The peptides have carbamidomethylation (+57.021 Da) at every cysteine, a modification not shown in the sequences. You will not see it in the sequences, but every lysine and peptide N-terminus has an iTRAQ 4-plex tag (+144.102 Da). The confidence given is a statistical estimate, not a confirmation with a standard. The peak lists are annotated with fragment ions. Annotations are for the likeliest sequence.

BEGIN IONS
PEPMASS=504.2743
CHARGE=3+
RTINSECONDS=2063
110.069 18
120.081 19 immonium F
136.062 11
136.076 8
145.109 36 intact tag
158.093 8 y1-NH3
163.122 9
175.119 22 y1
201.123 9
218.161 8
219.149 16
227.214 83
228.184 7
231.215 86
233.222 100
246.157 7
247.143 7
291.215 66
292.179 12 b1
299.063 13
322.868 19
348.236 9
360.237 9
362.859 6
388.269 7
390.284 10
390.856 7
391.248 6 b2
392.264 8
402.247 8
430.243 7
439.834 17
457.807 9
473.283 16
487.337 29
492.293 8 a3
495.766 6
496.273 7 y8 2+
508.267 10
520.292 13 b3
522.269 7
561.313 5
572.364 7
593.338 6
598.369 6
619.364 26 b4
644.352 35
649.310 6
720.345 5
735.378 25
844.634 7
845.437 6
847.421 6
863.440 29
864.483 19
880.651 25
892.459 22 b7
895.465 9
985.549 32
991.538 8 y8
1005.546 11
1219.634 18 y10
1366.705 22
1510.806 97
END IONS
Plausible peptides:
- FVEVGTDDKGR (confidence 90%)
Modifications: only the fixed ones
Formula: C60[13C]6H107N17[15N]2O21
Monoisotopic mass: 1509.8031 Da
Explained intensity: 17%
Cleavages seen: 6 of 10
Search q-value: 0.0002
Organism: Neisseria gonorrhoeae
Observed mass: 1509.801 Da

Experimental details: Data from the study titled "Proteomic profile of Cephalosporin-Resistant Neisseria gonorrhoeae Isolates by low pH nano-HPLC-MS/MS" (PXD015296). The sample material stems from Neisseria gonorrhoeae. Cleavage enzyme: trypsin. Acquired on Q Exactive.